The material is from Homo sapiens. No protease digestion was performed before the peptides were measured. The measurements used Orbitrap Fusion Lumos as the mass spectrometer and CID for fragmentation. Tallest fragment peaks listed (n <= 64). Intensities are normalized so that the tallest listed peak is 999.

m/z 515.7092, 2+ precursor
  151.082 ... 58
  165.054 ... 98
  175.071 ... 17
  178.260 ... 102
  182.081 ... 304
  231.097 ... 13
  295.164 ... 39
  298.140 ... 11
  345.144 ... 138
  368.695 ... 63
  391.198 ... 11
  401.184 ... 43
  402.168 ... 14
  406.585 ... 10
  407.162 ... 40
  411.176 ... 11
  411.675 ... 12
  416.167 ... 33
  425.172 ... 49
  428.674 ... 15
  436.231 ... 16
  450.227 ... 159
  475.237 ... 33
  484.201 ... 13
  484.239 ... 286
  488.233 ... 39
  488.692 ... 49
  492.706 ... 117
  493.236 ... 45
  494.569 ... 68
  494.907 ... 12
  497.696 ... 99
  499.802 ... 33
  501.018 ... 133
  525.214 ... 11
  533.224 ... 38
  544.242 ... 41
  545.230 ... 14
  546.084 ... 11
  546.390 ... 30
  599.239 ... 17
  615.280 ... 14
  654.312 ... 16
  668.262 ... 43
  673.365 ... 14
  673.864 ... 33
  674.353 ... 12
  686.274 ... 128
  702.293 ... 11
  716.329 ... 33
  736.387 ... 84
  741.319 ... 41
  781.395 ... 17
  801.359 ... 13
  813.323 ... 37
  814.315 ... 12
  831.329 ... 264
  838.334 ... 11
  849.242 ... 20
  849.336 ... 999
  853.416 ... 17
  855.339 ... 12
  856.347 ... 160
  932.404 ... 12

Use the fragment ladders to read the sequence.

Precursor record: m/z 515.7092 | charge 2+ | neutral mass 1029.404 Da.

y ions read from the C-terminal end; the starting point is water plus a proton (19.018):
y1 182.081: +163.063 = Y
y2 345.144: +163.063 = Y
y4 533.224: +188.080 = perhaps G + M, or S + T (order unknown)
y6 741.319: +208.095 = perhaps A + H (order unknown)
y7 856.347: +115.028 = D
Gap from the last y ion to MH+: 174.06 = perhaps A + C, or S + S (order unknown)

b series, N-terminal residue first, counted from a proton (1.007):
b2 175.071: +174.064 = perhaps A + C, or S + S (order unknown)
b(n) 599.239: +424.168 = a stretch of undetermined residues
b(n) 686.274: +87.035 = S
b(n) 849.336: +163.062 = Y
Whole peptide (MH+, less water) minus the last b ion: 163.06 = Y

Between the cleavages of b 599.239 and y 533.224, by the precursor mass: 101.04 = T

Putting the steps together: (174.064 Da)D(208.095 Da)TSYY. This is not a full sequence.

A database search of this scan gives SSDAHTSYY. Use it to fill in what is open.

174.064 Da is SS, whose residues add up to 174.064.
208.095 Da is AH, whose residues add up to 208.096.
Peptide mass: 1029.404 Da (calculated).

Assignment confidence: 0.99
What each peak is: b2 = 175.071 | y1 = 182.081 | y2 = 345.144 | b8-H2O++ = 416.167 | b8++ = 425.172 | y7++ = 428.674 | y4 = 533.224 | b6 = 599.239 | b7-H2O = 668.262 | b7 = 686.274 | y6 = 741.319 | b8-H2O = 831.329 | y7-H2O = 838.334 | b8 = 849.336 | y7 = 856.347